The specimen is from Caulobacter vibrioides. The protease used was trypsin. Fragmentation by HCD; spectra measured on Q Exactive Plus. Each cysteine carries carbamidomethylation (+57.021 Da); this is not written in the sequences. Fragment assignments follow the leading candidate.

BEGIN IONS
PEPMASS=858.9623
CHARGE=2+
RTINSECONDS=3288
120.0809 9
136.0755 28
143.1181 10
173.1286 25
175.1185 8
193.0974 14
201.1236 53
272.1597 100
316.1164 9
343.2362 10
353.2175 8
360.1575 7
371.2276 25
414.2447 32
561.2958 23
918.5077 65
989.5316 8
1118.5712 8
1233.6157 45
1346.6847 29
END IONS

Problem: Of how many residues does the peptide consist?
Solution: It has 16 residues.

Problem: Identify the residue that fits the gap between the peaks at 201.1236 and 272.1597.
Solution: The residue mass of alanine (A) is 71.0371, which matches the gap of 71.0361.

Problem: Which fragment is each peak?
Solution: [(120.0809, "imm F"), (173.1286, "a2"), (201.1236, "b2"), (272.1597, "b3"), (353.2175, "b4-H2O"), (371.2276, "b4"), (561.2958, "y5"), (918.5077, "y8"), (989.5316, "y9"), (1118.5712, "y10"), (1233.6157, "y11"), (1346.6847, "y12")]

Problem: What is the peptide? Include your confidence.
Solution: SIAVIDEAPFLSAQQK, 99%

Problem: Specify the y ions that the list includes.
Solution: y5, y8, y9, y10, y11 and y12.